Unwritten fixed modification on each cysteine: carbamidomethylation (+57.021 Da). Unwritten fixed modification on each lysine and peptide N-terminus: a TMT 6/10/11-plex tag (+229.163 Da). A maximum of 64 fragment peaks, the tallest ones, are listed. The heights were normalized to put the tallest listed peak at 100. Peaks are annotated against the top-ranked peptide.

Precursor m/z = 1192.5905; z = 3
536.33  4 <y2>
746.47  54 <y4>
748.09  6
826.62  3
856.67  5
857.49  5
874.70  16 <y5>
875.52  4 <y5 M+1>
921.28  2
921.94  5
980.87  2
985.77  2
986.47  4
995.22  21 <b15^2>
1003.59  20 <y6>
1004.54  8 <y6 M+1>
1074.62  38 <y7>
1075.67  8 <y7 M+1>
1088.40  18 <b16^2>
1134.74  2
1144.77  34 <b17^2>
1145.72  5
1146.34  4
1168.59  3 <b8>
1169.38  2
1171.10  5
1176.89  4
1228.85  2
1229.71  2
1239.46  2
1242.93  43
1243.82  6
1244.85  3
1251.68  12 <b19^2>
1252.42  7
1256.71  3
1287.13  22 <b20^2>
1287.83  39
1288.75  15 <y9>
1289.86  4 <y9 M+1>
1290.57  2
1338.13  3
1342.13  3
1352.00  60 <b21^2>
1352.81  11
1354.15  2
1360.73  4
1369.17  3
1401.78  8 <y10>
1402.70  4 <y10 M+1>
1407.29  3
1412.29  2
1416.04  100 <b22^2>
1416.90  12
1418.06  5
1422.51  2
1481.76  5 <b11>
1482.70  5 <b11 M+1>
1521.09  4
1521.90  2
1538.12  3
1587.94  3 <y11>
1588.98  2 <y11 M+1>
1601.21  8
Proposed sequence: TQDHDENVALEACEFWLTLAEQPICK, probability 0.99
Theoretical neutral mass: 3574.7478 Da | Precursor mass error: +0.5 ppm | Intensity explained: 67% | Protein match: Transportin-2 (TNPO2, O14787) | Taxon: Homo sapiens | Measured neutral mass: 3574.750 Da

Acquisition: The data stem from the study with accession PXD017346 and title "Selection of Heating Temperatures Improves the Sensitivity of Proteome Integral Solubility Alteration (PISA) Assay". Taxonomy: Homo sapiens. Conditions of this sample: material: cell line lysate. Peptides were generated by digestion with trypsin. The mass spectrometer used was Orbitrap Fusion, with CID as the fragmentation method. MS2 resolution: low (0.5 m/z tolerance).